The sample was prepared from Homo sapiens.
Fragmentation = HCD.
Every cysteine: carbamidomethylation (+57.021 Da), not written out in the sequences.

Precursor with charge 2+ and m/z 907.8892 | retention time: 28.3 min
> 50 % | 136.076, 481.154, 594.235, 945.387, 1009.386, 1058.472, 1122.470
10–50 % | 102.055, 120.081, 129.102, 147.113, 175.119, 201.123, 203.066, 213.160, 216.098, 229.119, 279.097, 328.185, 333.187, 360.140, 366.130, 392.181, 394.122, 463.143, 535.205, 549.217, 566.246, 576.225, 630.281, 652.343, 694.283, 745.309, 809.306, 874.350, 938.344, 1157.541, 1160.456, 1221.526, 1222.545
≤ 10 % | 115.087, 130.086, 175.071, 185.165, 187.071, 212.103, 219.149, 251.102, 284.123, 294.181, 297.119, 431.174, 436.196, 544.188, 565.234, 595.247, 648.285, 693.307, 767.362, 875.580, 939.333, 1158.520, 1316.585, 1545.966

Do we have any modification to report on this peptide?
Yes, modified as follows: oxidation on M13.

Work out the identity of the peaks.
- 175.119: y1 +R
- 436.196: y3 +M(ox)N
- 565.234: y4 +E
- 694.283: y5 +E
- 809.306: y6 +D
- 938.344: y7 +E
- 1009.386: y8 +A
- 1122.470: y9 +L
- 1221.526: y10 +V
- 203.066: b2 +SD
- 366.130: b3 +Y
- 481.154: b4 +D
- 594.235: b5 +L
- 693.307: b6 +V
- 630.281: y5-64
- 745.309: y6-64
- 874.350: y7-64
- 945.387: y8-64
- 1058.472: y9-64
- 1157.541: y10-64
- 463.143: b4-18
- 576.225: b5-18
- 175.071: a2
- 566.246: a5
- 185.165: internal-LV-28
- 201.123: internal-DL-28
- 213.160: internal-LV
- 229.119: internal-DL
- 251.102: internal-DY-28
- 279.097: internal-DY
- 328.185: internal-DLV
- 392.181: internal-YDL
- 394.122: internal-DYD
- 102.055: imm(E)
- 136.076: imm(Y)

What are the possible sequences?
SDYDLVLAEDEEM(ox)NR [0.99]

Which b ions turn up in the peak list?
b2, b3, b4, b5 and b6.

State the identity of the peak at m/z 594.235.
Ion b5 is the peak at m/z 594.235: the first 5 residues (SDYDL), charge 1+.

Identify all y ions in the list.
y1, y3, y4, y5, y6, y7, y8, y9 and y10.

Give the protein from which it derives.
Guanine nucleotide-binding protein G(i) subunit alpha-3 (GNAI3, P08754), residues 228 to 242; it is shared, with other genes numbering 1.